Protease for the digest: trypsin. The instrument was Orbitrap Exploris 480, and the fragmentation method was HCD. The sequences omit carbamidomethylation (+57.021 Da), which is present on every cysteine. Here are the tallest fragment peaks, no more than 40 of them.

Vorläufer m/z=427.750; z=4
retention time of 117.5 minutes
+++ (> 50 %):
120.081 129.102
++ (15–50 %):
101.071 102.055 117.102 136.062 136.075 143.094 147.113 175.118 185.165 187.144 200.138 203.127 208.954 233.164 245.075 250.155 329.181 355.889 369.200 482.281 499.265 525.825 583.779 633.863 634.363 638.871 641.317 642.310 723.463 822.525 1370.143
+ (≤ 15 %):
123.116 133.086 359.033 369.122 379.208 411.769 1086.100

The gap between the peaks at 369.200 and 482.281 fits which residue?
The gap is 113.081, which matches leucine or isoleucine (L/I), residue mass 113.084.

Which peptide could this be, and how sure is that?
{"VQTLTDEVVKLIGHR": "high"}

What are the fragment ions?
175.118 = y1; 369.200 = y3; 482.281 = y4; 723.463 = y6; 822.525 = y7; 411.769 = y7++; 525.825 = y9++; 633.863 = y11++; 329.181 = b3; 641.317 = b6-NH3; 200.138 = a2; 101.071 = imm. Q; 102.055 = imm. E; 634.363 = y11++ isotope

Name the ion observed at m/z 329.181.
The ion b3 gives the peak at m/z 329.181; it corresponds to the first 3 residues (VQT), charge 1+.

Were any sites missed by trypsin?
Yes, 1; the enzyme did not cut after K10.